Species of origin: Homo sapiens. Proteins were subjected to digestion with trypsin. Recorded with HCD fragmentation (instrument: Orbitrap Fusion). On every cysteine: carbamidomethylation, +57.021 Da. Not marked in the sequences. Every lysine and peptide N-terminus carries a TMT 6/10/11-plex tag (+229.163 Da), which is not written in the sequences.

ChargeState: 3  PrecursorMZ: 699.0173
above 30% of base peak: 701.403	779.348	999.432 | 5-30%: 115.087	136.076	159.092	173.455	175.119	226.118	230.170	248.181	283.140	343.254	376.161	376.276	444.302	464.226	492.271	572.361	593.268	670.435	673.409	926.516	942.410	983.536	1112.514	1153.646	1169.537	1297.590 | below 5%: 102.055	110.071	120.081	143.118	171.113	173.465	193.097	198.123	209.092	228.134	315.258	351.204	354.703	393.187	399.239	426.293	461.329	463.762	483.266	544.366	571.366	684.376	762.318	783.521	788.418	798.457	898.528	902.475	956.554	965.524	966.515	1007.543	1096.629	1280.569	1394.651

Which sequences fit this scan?
* ITQEPQGLGYWEAW(+31.99)R, 0.90

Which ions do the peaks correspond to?
mz,ion
175.12,y1 +R
393.19,y2 +W(+31.99)
464.23,y3 +A
593.27,y4 +E
779.35,y5 +W
942.41,y6 +Y
999.43,y7 +G
1112.51,y8 +L
1169.54,y9 +G
1297.59,y10 +Q
1394.65,y11 +P
343.25,b1 +I
444.30,b2 +T
572.36,b3 +Q
701.40,b4 +E
798.46,b5 +P
926.52,b6 +Q
983.54,b7 +G
1096.63,b8 +L
1153.65,b9 +G
376.16,y2-17
762.32,y5-17
1280.57,y10-17
426.29,b2-18
684.38,b4-17
965.52,b7-18
966.52,b7-17
315.26,a1
544.37,a3
673.41,a4
143.12,int. GL-28
171.11,int. GL
198.12,int. PQ-28
226.12,int. PQ
228.13,int. GLG
283.14,int. PQG
102.06,immonium E
136.08,immonium Y
159.09,immonium W
230.17,tag ion

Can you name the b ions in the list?
b1, b2, b3, b4, b5, b6, b7, b8 and b9.

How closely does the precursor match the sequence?
Computed m/z 699.0197, giving -3.5 ppm error.

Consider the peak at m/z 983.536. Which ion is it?
At m/z 983.536 the ion is b7, which denotes the first 7 residues (ITQEPQG), charge 1+.

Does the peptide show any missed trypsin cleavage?
Zero missed sites.